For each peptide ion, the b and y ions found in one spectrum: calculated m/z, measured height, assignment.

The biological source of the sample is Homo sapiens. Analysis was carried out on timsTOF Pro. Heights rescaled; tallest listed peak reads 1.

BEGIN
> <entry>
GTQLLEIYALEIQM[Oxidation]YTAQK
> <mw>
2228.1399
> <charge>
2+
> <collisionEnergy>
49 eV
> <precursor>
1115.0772
#m/z	intensidad	asignación
287.135	0.90	b3
346.208	1.00	y3
400.219	0.28	b4
447.256	0.30	y4
513.303	0.48	b5
610.320	0.44	y5
642.346	0.98	b6
755.430	0.55	b7
757.355	0.21	y6
885.413	0.91	y7
918.493	0.43	b8
989.530	0.36	b9
998.498	0.50	y8
1102.614	0.17	b10
1127.540	0.12	y9
1231.657	0.17	b11
1240.624	0.36	y10
1311.661	0.18	y11
1344.741	0.30	b12
1472.800	0.17	b13
1474.725	0.30	y12
1587.809	0.39	y13
END

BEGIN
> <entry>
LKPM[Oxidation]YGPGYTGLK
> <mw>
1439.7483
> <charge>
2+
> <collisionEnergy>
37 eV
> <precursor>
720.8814
#m/z	intensidad	asignación
242.186	0.94	b2
339.239	0.92	b3
418.266	0.54	y4
638.351	0.91	y6
706.359	0.71	b6
735.404	0.54	y7
792.425	0.84	y8
955.488	1.00	y9
1102.524	0.26	y10
1199.577	0.30	y11
END

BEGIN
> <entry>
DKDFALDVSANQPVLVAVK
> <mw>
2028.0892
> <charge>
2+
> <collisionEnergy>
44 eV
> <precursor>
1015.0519
#m/z	intensidad	asignación
317.218	0.16	y3
359.156	0.81	b3
506.225	0.12	b4
529.371	0.33	y5
577.262	0.65	b5
628.439	0.45	y6
690.346	0.51	b6
725.492	0.57	y7
805.373	0.49	b7
853.551	0.65	y8
904.441	1.00	b8
967.594	0.48	y9
991.473	0.34	b9
1038.631	0.35	y10
1062.510	0.49	b10
1125.663	0.55	y11
1176.553	0.12	b11
1224.731	0.47	y12
1452.842	0.45	y14
1523.879	0.36	y15
END

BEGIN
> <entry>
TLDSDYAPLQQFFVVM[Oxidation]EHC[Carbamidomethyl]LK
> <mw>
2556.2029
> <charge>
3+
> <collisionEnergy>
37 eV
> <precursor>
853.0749
#m/z	intensidad	asignación
330.166	0.84	b3
417.186	0.30	y6++
417.198	0.09	b4
420.228	0.74	y3
466.720	0.42	y7++
532.225	1.00	b5
557.286	0.70	y4
663.323	0.58	y10++
686.329	0.70	y5
695.288	0.73	b6
727.352	0.34	y11++
766.325	0.98	b7
791.381	0.52	y12++
833.364	0.47	y6
847.923	0.22	y13++
863.378	0.34	b8
896.450	0.91	y14++
931.968	0.88	y15++
932.433	0.83	y7
1013.500	0.50	y16++
1031.501	0.20	y8
1071.013	0.66	y17++
1114.529	0.38	y18++
1172.043	0.78	y19++
1178.570	0.45	y9
1232.579	0.38	b11
1325.638	0.17	y10
1581.755	0.42	y12
END

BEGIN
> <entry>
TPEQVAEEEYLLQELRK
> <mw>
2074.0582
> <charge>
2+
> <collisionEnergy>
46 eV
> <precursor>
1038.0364
#m/z	intensidad	asignación
303.214	1.00	y2
328.150	0.45	b3
416.298	0.86	y3
456.209	0.68	b4
545.341	0.70	y4
555.277	0.95	b5
626.314	0.41	b6
673.399	0.16	y5
755.357	0.33	b7
786.483	0.47	y6
884.400	0.26	b8
899.567	0.27	y7
1013.442	0.27	b9
1062.631	0.44	y8
1176.505	0.24	b10
1191.673	0.19	y9
1320.716	0.20	y10
1449.758	0.16	y11
1520.796	0.17	y12
END